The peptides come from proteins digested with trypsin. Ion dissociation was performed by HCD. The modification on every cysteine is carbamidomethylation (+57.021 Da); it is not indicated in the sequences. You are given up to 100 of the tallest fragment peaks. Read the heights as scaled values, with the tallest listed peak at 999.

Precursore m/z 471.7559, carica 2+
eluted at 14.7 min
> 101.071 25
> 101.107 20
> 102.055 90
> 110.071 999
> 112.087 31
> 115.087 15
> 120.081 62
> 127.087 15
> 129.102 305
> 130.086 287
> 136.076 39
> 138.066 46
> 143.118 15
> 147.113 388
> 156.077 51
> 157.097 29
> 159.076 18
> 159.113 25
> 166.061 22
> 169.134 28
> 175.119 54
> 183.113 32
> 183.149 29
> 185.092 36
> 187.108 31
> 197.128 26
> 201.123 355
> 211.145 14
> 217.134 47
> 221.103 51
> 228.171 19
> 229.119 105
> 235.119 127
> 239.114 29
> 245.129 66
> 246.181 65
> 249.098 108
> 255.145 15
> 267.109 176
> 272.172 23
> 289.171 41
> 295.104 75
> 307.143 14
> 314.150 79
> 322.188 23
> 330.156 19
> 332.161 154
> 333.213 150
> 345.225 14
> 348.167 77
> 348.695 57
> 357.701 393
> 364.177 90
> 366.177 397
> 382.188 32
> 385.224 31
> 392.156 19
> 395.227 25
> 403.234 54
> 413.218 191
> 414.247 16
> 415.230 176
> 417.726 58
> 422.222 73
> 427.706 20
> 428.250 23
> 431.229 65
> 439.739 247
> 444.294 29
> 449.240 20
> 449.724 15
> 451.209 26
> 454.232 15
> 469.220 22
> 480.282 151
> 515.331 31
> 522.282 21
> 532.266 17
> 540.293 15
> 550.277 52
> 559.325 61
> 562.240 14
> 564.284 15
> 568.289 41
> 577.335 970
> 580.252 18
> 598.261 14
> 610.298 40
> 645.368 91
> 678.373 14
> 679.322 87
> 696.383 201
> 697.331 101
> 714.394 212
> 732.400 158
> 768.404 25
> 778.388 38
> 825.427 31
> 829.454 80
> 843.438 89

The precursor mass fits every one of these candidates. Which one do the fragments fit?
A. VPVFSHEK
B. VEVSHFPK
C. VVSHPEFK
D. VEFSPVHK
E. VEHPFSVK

Best fit: E
Matching b and y ions: 5 for A, 6 for B, 3 for C, 6 for D and 14 for E.

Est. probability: 0.99
Fragment assignments:
147.113 y1 +K
246.181 y2 +V
333.213 y3 +S
480.282 y4 +F
577.335 y5 +P
289.171 y5^2
714.394 y6 +H
357.701 y6^2
843.438 y7 +E
422.222 y7^2
229.119 b2 +VE
366.177 b3 +H
610.298 b5 +PF
697.331 b6 +S
129.102 y1-H2O
130.086 y1-NH3
228.171 y2-H2O
559.325 y5-H2O
696.383 y6-H2O
348.695 y6-H2O^2
825.427 y7-H2O
413.218 y7-H2O^2
348.167 b3-H2O
679.322 b6-H2O
778.388 b7-H2O
201.123 a2
159.113 internal SV-CO
187.108 internal SV
217.134 internal PF-CO
235.119 internal HP
239.114 internal EH-CO
245.129 internal PF
249.098 internal EH-H2O
267.109 internal EH
314.150 internal PFS-H2O
332.161 internal PFS
382.188 internal HPF
431.229 internal PFSV
469.220 internal HPFS
101.107 immonium K
102.055 immonium E
110.071 immonium H
120.081 immonium F